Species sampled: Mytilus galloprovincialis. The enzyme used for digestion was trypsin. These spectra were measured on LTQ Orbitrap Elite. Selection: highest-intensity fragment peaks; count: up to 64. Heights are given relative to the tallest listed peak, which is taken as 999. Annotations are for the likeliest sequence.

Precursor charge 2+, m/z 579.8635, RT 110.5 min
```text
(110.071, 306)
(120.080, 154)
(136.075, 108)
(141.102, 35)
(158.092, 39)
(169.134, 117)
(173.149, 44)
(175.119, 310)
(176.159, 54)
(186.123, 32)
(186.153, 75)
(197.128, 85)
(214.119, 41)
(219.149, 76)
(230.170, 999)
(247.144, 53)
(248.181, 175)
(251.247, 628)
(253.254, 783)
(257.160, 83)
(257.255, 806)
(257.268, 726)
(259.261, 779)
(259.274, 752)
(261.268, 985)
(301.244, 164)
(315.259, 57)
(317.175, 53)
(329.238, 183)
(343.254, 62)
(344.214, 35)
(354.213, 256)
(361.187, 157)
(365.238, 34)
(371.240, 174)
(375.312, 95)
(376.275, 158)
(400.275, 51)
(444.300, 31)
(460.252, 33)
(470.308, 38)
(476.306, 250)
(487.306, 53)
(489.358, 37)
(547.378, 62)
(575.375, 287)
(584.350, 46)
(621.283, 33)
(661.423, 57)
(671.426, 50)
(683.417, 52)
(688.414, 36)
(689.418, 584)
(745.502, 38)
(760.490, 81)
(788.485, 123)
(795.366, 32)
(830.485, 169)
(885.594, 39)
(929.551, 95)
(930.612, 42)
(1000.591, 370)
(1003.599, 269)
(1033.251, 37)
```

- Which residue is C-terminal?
  Arginine, symbol R.

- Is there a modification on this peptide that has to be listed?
  Yes, as follows: a TMT 6/10/11-plex tag on the N-terminus.

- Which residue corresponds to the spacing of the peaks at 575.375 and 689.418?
  The two peaks differ by 114.043; this matches asparagine (N), residue mass 114.043.

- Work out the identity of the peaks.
  175.12 = y(1) +R, 371.24 = y(3) +PV, 470.31 = y(4) +V, 584.35 = y(5) +N, 683.42 = y(6) +V, 830.49 = y(7) +F, 329.24 = b(1) +[TMT6plex]-V, 476.31 = b(2) +F, 575.38 = b(3) +V, 689.42 = b(4) +N, 788.49 = b(5) +V, 158.09 = y(1)-17, 257.16 = y(2)-17, 354.21 = y(3)-17, 301.24 = a(1), 547.38 = a(3), 661.42 = a(4), 760.49 = a(5), 361.19 = internal FVN, 460.25 = internal FVNV, 120.08 = imm. F, 230.17 = whole tag

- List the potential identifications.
  [TMT6plex]-VFVNVPVR (firm)

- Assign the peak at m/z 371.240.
  m/z 371.240, ion y(3), the last 3 residues (PVR), charge 1+.

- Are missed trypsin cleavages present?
  Missed sites: 0.

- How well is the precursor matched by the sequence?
  Theory gives m/z 579.8635; the error is then +0.1 ppm.